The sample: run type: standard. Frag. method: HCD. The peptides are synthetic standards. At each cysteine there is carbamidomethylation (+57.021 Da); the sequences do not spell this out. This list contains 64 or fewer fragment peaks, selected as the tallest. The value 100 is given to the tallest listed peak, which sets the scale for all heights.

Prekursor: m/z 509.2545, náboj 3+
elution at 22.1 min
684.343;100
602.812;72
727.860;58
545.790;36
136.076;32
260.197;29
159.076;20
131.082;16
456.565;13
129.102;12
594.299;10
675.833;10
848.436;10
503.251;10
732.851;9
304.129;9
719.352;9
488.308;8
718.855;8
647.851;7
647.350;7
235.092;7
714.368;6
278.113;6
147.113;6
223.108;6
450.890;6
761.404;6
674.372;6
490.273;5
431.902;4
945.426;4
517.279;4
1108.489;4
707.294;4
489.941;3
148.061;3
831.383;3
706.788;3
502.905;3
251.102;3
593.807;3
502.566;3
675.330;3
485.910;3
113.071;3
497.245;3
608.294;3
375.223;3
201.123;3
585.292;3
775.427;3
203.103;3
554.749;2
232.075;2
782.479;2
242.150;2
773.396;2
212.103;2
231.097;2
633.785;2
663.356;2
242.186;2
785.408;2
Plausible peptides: {"ASYNGGKSSADLDLK": "99%"}
Modifications: none
Molecular formula: C64H104N18O25
Calculated monoisotopic mass: 1524.7420 Da
Precursor error: -0.2 ppm
Bonds covered: 12 of 14
Measured neutral mass: 1524.742 Da
Order not shown by the fragments: G6-K7, A10-D11
Identified fragments: 147.113 y1, 260.197 y2, 375.223 y3, 488.308 y4, 674.372 y6, 761.404 y7, 848.436 y8, 517.279 y10^2, 545.790 y11^2, 602.812 y12^2, 684.343 y13^2, 456.565 y13^3, 727.860 y14^2, 159.076 b2, 633.785 b13^2, 129.102 y1-H2O, 242.186 y2-H2O, 593.807 y12-H2O^2, 594.299 y12-NH3^2, 675.833 y13-NH3^2, 718.855 y14-H2O^2, 719.352 y14-NH3^2, 304.129 b3-H2O, 131.082 a2, 503.251 precursor-H2O^3, 223.108 SY-CO internal, 251.102 SY internal, 278.113 YN internal, 136.076 immonium Y